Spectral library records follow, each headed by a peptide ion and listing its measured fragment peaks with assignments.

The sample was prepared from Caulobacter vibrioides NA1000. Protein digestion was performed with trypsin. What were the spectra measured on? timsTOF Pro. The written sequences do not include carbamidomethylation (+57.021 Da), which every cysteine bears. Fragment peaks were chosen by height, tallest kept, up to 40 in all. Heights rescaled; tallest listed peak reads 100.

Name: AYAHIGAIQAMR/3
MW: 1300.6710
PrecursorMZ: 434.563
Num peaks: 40
235.108 9 b_2
243.150 8
260.157 9
280.093 9
328.171 10
344.557 9
345.151 10
354.162 8
355.160 14
360.174 10 y_3-NH3
372.171 9
377.196 66 y_3
380.211 13
407.180 9
415.205 16 a_4
416.217 8
443.202 22 b_4
450.147 9
469.234 9
478.239 11
488.224 61 y_4-NH3
499.273 8
505.255 100 y_4
507.239 9
516.295 10
543.276 8
556.283 15 b_5
559.291 10
567.751 8
571.256 7
571.273 9
613.309 39 b_6
618.338 19 y_5
625.330 8
649.304 11
656.338 8
684.347 57 b_7
746.393 39 y_7
859.466 21
859.490 15 y_8
How sure: 99%